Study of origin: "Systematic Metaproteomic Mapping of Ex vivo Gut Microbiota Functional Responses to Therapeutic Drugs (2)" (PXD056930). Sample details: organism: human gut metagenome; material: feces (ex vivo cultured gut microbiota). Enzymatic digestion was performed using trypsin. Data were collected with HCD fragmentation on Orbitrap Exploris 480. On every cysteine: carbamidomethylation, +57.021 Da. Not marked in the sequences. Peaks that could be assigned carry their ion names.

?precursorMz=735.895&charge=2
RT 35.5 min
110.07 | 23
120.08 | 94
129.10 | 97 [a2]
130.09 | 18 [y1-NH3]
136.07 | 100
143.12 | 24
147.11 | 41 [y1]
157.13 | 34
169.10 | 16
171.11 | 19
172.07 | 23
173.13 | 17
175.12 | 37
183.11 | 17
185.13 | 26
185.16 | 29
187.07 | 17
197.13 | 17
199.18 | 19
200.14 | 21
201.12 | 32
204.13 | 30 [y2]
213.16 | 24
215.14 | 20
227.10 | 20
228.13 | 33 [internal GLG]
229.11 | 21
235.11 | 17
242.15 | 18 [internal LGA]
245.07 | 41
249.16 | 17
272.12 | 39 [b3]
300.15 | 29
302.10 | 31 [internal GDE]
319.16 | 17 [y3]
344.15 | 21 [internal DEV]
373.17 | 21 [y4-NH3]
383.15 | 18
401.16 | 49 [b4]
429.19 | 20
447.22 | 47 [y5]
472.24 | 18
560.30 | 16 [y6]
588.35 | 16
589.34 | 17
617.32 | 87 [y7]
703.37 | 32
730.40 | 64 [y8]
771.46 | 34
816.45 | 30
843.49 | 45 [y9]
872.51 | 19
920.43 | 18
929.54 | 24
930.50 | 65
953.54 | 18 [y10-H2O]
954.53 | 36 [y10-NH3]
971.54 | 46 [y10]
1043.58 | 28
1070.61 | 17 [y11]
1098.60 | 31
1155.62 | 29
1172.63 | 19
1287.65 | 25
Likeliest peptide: VGDEVQIIGLGADGK
Confidence in the match: confident
Lower-ranked matches: none in contention
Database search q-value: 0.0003; Precursor neutral mass: 1469.775 Da; Residues whose order the peaks leave open: V1-D3, G11-A12